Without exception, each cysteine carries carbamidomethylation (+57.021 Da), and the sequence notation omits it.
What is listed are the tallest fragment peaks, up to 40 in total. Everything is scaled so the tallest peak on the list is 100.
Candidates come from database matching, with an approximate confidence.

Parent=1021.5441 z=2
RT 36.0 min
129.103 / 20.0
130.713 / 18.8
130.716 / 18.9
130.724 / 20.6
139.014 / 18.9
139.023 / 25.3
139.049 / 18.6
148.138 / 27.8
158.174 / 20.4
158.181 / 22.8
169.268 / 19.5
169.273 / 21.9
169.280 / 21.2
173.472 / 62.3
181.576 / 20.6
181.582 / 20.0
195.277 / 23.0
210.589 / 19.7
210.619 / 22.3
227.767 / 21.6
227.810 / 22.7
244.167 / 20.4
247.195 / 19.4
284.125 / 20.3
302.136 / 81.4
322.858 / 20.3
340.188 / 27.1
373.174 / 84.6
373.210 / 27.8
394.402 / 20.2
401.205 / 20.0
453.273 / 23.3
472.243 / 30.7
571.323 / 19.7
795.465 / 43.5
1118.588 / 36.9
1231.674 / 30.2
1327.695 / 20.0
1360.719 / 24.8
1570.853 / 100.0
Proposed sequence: VSDVAPIELFETAVNNVKP 90%
Chemical formula: C92H148N22O30
Precursor mass error: +0.2 ppm
From protein: Small ribosomal subunit protein uS7 (rpsG, Q1Q142)
Species: Kuenenia stuttgartiensis
Neutral mass: 2041.074 Da
Specificity: one end was not made by the enzyme
Order not shown by the fragments: V1-D3, P6-I7, F10-V14, N15-V17, K18-P19
Assignments:
1570.853,y14+
373.174,internal SDVA
302.136,b3+
1118.588,y10+
472.243,b5+
1231.674,y11+
373.210,a4+
340.188,internal PIE
1360.719,y12+
453.273,internal PIEL
244.167,y2+
284.125,b3-H2O+
401.205,b4+
571.323,y5+

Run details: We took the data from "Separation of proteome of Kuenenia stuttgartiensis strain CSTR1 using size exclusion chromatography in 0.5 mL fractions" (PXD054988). Source organism: Candidatus Kuenenia stuttgartensis. Enzyme used for proteolysis: trypsin. Measured on Orbitrap Fusion (HCD).